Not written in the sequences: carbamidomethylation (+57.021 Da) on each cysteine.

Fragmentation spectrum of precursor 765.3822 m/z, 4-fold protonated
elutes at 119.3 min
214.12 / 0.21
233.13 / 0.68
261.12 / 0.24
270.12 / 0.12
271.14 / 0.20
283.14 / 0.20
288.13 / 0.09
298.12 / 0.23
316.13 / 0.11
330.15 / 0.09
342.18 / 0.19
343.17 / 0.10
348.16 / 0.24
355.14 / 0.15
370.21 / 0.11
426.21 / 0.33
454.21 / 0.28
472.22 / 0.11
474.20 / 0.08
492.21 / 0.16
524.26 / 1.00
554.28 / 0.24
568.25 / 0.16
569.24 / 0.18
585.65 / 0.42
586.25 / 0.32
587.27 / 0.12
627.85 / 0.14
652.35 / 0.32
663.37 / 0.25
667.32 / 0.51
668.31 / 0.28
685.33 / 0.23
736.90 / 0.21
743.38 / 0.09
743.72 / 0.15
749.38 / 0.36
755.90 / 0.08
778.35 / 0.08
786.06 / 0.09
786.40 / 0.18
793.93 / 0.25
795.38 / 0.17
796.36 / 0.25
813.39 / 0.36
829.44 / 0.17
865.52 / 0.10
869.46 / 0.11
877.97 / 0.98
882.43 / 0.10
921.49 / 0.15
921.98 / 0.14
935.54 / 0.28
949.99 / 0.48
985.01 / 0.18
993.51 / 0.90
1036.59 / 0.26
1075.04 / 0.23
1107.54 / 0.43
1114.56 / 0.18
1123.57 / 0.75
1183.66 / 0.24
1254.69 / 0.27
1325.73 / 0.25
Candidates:
1. EWGVNVQPYSGSPANFAAFTGLLKPHDR (0.99)
Matched intensity: 82% | Backbone bonds with an ion: 19 of 27 | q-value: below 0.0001 | From protein: glycine hydroxymethyltransferase (NEMVEDRAFT_v1g184037, A7S060) | Residues: 123-150 | Observed mass: 3057.500 Da
Fragment annotation:
m/z 214.12: int(VN)
m/z 233.13: int(PY-CO)
m/z 261.12: int(PY)
m/z 271.14: int(GVN)
m/z 283.14: int(PAN)
m/z 288.13: a2
m/z 298.12: b2-H2O
m/z 316.13: b2
m/z 330.15: int(PYS-H2O)
m/z 342.18: int(NVQ)
m/z 348.16: int(PYS)
m/z 355.14: b3-H2O
m/z 370.21: int(GVNV)
m/z 454.21: b4-H2O
m/z 472.22: b4
m/z 492.21: int(PYSGS)
m/z 524.26: y4
m/z 568.25: b5-H2O
m/z 569.24: b5-NH3
m/z 585.65: y16+++
m/z 627.85: y11++
m/z 652.35: y5
m/z 663.37: y12++
m/z 667.32: b6-H2O
m/z 685.33: b6
m/z 736.90: y13++
m/z 749.38: y21+++
m/z 793.93: y14++
m/z 795.38: b7-H2O
m/z 796.36: b7-NH3
m/z 813.39: b7
m/z 829.44: y15++
m/z 869.46: y16-NH3++
m/z 877.97: y16++
m/z 921.49: y17++
m/z 935.54: y8
m/z 949.99: y18++
m/z 985.01: y19-NH3++
m/z 993.51: y19++
m/z 1036.59: y9
m/z 1075.04: y20++
m/z 1114.56: y21-H2O++
m/z 1123.57: y21++
m/z 1183.66: y10
m/z 1254.69: y11
m/z 1325.73: y12

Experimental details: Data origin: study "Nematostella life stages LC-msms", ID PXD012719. The specimen is from Nematostella vectensis. Proteins were proteolysed with trypsin. Run on Q Exactive, fragmented with HCD.